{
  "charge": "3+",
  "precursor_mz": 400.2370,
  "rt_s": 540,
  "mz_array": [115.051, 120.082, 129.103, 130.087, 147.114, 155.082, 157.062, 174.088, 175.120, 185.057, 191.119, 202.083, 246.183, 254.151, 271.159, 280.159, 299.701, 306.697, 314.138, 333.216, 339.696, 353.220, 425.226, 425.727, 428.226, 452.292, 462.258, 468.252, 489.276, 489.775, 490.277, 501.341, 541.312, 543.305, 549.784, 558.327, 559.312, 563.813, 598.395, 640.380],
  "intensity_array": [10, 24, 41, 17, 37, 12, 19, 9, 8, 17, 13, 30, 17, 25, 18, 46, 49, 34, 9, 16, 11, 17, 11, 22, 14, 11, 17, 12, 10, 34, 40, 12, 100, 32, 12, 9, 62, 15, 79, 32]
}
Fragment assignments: 147.11 = y1 +K | 246.18 = y2 +V | 333.22 = y3 +S | 462.26 = y4 +E | 559.31 = y5 +P | 280.16 = y5²⁺ | 543.31 = y10²⁺ | 541.31 = b5 | 271.16 = b5²⁺ | 640.38 = b6 +V | 129.10 = y1-H2O | 130.09 = y1-NH3 | 425.23 = b8-NH3²⁺ | 468.25 = b9-H2O²⁺ | 314.14 = int. PES | 428.23 = int. VRGD
Possible sequences:
1) IVRGDVPESVK (0.90)
Molecular formula: C52H91N15O17; Theoretical neutral mass: 1197.6717 Da; Mass error: +14.5 ppm; Explained intensity: 48%; Protein's organism: Acididesulfobacillus acetoxydans; Order not fixed by the main ion series: V2-D5

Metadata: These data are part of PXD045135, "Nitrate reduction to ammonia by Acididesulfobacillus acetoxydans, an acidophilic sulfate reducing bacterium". The sample was taken from Acididesulfobacillus acetoxydans. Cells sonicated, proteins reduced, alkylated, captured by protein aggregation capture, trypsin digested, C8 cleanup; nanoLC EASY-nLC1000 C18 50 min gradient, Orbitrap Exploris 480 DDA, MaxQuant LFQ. Sample details: strain: DSM 29876; material: cells; medium: anoxic basal medium with glycerol and yeast extract; time: mid-exponential phase; treatment: nitrate as electron acceptor (20 mM nitrate). Digestion protease: trypsin. MS instrument: Orbitrap Exploris 480 | fragmentation: HCD.